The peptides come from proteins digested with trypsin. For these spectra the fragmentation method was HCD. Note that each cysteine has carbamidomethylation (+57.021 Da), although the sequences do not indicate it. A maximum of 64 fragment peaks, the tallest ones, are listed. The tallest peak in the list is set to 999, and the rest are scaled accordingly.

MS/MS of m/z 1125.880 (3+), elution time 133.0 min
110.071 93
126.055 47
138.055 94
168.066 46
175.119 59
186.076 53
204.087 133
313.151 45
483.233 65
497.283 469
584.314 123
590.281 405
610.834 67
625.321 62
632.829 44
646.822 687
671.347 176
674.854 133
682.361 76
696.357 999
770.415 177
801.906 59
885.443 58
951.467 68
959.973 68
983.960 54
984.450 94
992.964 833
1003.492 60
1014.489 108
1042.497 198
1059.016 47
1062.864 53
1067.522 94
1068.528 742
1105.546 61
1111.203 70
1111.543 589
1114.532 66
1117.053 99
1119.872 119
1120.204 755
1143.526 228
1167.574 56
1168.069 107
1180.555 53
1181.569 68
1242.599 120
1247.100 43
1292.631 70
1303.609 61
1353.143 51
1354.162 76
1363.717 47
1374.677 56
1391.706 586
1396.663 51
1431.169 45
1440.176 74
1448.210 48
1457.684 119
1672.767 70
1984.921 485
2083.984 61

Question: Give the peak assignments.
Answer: 175.119 y1, 497.283 y4, 584.314 y5, 671.347 y6, 770.415 y7, 885.443 y8, 1014.489 y9, 1143.526 y10, 1242.599 y11, 1457.684 y13, 1672.767 y15, 1984.921 y18, 992.964 y18 2+, 2083.984 y19, 1167.574 y21 2+, 1068.528 y29 3+, 483.233 b4, 1042.497 b9, 590.281 b10 2+, 1292.631 b11, 646.822 b11 2+, 1391.706 b12, 696.357 b12 2+, 801.906 b14 2+, 959.973 b17 2+, 1003.492 b18 2+, 1067.522 b19 2+, 1117.053 b20 2+, 1181.569 b21 2+, 1303.609 b23 2+, 1353.143 b24 2+, 1396.663 b25 2+, 1440.176 b26 2+, 983.960 y18-H2O 2+, 984.450 y18-NH3 2+, 1374.677 b12-NH3, 951.467 b17-NH3 2+, 1059.016 b19-NH3 2+, 1431.169 b26-H2O 2+, 1363.717 a12, 1119.872 p-H2O 3+, 1120.204 p-NH3 3+, 313.151 int(PNT), 110.071 H immonium, 1168.069 y21 2+ isotope

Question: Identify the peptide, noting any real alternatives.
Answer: [+43.0058]-EPGRPTPTYHLVPNTSQSQVEEDVSSPPQR (near certain)